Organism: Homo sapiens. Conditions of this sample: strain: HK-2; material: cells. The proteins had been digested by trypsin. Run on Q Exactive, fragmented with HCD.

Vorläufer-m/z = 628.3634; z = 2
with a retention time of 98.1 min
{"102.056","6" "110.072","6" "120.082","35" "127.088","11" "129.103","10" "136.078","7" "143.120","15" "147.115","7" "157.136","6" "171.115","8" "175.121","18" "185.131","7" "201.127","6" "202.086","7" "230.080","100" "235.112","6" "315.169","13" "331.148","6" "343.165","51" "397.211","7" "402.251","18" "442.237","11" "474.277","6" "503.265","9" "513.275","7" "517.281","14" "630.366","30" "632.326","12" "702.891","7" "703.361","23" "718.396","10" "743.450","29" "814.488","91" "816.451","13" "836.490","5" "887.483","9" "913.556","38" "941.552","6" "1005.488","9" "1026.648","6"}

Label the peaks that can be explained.
175.121 → y1+
402.251 → y3+
517.281 → y4+
630.366 → y5+
743.450 → y6+
814.488 → y7+
913.556 → y8+
1026.648 → y9+
230.080 → b2+
343.165 → b3+
442.237 → b4+
513.275 → b5+
202.086 → a2+
315.169 → a3+
143.120 → VA-CO internal
157.136 → AI-CO internal
171.115 → VA internal
185.131 → AI internal

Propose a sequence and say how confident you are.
{"DNLVAILDINR": "99%"}

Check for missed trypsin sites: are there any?
Missed cleavages: none.

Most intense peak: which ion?
The annotation at m/z 230.080 is b2+, which stands for the first 2 residues (DN), charge 1+.

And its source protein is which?
Transketolase (TKT, P29401), residues 176 to 186.

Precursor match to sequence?
Calculation gives m/z 628.3539, hence an error of +15.2 ppm.